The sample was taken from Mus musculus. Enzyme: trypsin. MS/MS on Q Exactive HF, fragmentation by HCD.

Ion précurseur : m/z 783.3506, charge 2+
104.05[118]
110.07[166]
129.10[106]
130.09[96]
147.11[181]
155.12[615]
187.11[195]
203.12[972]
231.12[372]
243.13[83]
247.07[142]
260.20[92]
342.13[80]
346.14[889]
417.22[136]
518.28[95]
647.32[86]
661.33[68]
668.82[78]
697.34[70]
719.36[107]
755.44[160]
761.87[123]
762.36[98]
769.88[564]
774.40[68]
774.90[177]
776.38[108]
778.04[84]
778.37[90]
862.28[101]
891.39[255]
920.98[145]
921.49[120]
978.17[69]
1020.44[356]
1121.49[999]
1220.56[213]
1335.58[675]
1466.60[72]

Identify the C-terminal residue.
K (lysine).

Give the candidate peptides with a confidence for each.
VMDVTEDEEEEIK
Estimated probability: 99%

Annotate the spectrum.
imm M: 104.05
y1-H2O: 129.10
y1-NH3: 130.09
y1: 147.11
a2: 203.12
b2: 231.12
internal EI: 243.13
internal MD: 247.07
y2: 260.20
b3: 346.14
y4: 518.28
y5: 647.32
y6: 776.38
y7: 891.39
y8: 1020.44
y9: 1121.49
y10: 1220.56
y11: 1335.58

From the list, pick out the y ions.
y1, y2, y4, y5, y6, y7, y8, y9, y10 and y11.